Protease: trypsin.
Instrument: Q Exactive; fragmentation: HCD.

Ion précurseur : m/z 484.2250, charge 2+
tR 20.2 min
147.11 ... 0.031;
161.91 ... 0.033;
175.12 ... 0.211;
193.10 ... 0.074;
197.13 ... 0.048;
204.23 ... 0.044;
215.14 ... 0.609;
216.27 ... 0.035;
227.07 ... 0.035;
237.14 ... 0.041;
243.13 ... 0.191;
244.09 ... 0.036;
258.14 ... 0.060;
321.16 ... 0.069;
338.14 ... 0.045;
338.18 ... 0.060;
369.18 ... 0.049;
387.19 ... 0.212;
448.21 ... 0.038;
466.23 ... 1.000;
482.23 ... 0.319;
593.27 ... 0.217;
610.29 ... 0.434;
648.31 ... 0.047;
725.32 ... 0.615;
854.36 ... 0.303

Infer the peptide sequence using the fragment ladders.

The precursor, m/z 484.2250 with charge state 2+, has neutral mass 966.435 Da.

y ladder from the C-terminus, baseline water + proton = 19.018:
y1 175.12: +156.10 = R
y2 338.18: +163.06 = Y
y4 482.23: +144.05 = a gap consistent with G + S
y5 610.29: +128.06 = Q
y6 725.32: +115.03 = D
y7 854.36: +129.04 = E
Step from the last y ion to MH+: 113.08 = L/I

Partial sequence: LEDQ[144.05]YR. Leu and Ile weigh the same, so both are written L.

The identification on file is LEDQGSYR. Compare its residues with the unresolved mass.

The gap of 144.05 is GS, calculated 144.053.
Its calculated mass is 966.441 Da, and the precursor gives 966.435.

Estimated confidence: fairly high
Assigned peaks: 725.32 -> y_6; 215.14 -> a_2; 610.29 -> y_5; 482.23 -> y_4; 854.36 -> y_7; 593.27 -> y_5-NH3; 175.12 -> y_1; 243.13 -> b_2; 321.16 -> y_2-NH3; 338.18 -> y_2; 244.09 -> int(DQ)